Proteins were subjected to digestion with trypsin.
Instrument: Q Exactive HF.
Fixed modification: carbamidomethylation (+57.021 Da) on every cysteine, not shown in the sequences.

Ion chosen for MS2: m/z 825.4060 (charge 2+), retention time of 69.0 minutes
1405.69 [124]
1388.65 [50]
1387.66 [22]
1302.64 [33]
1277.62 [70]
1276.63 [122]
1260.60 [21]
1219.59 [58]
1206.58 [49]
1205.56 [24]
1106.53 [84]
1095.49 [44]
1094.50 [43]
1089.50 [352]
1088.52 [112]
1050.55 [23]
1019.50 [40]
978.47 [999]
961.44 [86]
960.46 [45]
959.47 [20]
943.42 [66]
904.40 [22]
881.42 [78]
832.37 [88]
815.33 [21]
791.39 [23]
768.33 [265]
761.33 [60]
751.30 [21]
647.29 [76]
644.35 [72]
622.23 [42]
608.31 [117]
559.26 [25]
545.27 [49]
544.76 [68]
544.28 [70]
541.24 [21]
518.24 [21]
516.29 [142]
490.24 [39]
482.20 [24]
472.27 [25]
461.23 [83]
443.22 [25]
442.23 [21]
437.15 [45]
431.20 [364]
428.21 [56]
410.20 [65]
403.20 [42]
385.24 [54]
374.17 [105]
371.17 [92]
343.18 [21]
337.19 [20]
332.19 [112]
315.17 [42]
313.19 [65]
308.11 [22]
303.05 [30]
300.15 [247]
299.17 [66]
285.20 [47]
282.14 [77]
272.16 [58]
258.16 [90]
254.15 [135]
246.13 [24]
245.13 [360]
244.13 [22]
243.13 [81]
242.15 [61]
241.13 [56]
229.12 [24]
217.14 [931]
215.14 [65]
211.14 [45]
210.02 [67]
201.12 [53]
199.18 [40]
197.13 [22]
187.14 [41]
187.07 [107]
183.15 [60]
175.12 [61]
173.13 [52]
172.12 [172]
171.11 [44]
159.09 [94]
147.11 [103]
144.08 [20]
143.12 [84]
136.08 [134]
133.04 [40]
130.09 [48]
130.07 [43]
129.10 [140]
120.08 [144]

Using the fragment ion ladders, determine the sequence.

For the precursor at m/z 825.4060 in charge state 2+, the neutral mass is 1648.797 Da.

y ions: C-terminus first, starting mass water plus a proton (19.018):
y1 147.11: +128.09 = K
y3 332.19: +185.08 = possibly A + N, or G + Q
y4 461.23: +129.04 = E
y5 608.31: +147.08 = F
y6 768.33: +160.02 = C(+57.02)
y7 881.42: +113.09 = L/I
y8 978.47: +97.05 = P
y9 1106.53: +128.06 = Q
y11 1276.63: +170.10 = possibly A + V, or G + L/I
End of the y ladder to MH+: 373.17 = a gap (residues unknown)

The b-ion series, read from the N-terminus, with a start of 1.007 (one proton):
b2 245.13: +244.12 = possibly F + P, or L/I + M
b3 374.17: +129.04 = E
b4 431.20: +57.03 = G
b5 544.28: +113.08 = L/I

The steps fix [244.12]EGLQPLCFE[185.08]K, where a mass stands for residues that they leave open. Read L as L or I.

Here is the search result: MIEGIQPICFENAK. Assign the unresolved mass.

244.12 = MI (calculated 244.125)
185.08 = NA (calculated 185.080)
Peptide mass: 1648.795 Da (calculated).

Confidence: 0.99
Fragment assignments: 120.08 [imm F] | 129.10 [y1-H2O] | 130.09 [y1-NH3] | 133.04 [imm C(cam)] | 143.12 [internal GI-CO] | 147.11 [y1] | 171.11 [internal GI] | 183.15 [internal PI-CO] | 187.07 [internal EG] | 201.12 [y2-NH3] | 211.14 [internal PI] | 215.14 [internal IE-CO] | 217.14 [a2] | 242.15 [internal IQ] | 243.13 [internal IE] | 245.13 [b2] | 282.14 [internal IEG-H2O] | 299.17 [internal GIQ] | 300.15 [internal IEG] | 308.11 [internal CF] | 315.17 [y3-NH3] | 332.19 [y3] | 371.17 [internal PIC] | 374.17 [b3] | 403.20 [a4] | 428.21 [internal EGIQ] | 431.20 [b4] | 437.15 [internal CFE] | 443.22 [y4-H2O] | 461.23 [y4] | 516.29 [a5] | 518.24 [internal PICF] | 544.28 [b5] | 544.76 [y9-H2O 2+] | 608.31 [y5] | 647.29 [internal PICFE] | 751.30 [y6-NH3] | 768.33 [y6] | 881.42 [y7] | 960.46 [y8-H2O] | 961.44 [y8-NH3] | 978.47 [y8] | 1088.52 [y9-H2O] | 1089.50 [y9-NH3] | 1106.53 [y9] | 1276.63 [y11] | 1387.66 [y12-H2O] | 1388.65 [y12-NH3]